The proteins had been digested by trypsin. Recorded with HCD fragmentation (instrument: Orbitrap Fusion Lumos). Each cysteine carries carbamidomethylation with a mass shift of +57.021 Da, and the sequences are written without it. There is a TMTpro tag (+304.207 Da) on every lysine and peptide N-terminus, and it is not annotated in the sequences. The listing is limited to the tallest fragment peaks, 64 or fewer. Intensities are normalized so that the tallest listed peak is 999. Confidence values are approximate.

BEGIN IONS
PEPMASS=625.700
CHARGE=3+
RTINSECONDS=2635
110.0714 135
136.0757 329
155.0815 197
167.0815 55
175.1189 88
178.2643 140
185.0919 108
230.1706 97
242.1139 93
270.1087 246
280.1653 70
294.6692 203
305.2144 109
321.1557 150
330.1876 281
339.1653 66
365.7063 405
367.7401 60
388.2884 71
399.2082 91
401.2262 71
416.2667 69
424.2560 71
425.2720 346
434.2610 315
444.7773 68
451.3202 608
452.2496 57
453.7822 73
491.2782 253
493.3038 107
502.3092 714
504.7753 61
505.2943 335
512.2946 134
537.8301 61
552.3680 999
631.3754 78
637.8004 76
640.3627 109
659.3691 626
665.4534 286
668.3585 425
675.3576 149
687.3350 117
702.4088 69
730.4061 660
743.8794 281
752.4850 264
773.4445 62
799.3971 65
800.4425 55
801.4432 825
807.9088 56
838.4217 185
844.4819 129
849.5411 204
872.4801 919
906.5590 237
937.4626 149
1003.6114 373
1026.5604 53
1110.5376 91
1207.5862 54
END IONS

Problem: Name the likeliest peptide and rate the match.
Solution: EGPAAAAPGPSLTK - 99%

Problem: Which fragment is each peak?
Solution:
mz,ion
155.0815,int GP
167.0815,int PS-H2O
185.0919,int PS
242.1139,int GPS
305.2144,cleaved tag
339.1653,int PGPS
367.7401,y4-H2O²⁺
416.2667,y5-H2O²⁺
425.2720,y5²⁺
434.2610,b1
444.7773,y6-H2O²⁺
451.3202,y1
452.2496,int PGPSL
453.7822,y6²⁺
491.2782,b2
493.3038,y7-H2O²⁺
502.3092,y7²⁺
537.8301,y8²⁺
552.3680,y2
631.3754,a4
659.3691,b4
665.4534,y3
702.4088,a5
730.4061,b5
752.4850,y4
773.4445,a6
801.4432,b6
844.4819,a7
849.5411,y5
872.4801,b7
906.5590,y6
1003.6114,y7
1026.5604,b9

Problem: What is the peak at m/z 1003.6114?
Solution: The signal at m/z 1003.6114 corresponds to y7, namely the last 7 residues (PGPSLTK), charge 1+.

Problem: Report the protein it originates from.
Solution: LIM and calponin homology domains-containing protein 1 (Limch1, Q3UH68), residues 577 to 590.

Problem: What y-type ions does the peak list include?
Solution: y1, y2, y3, y4, y5, y6, y7 and y8.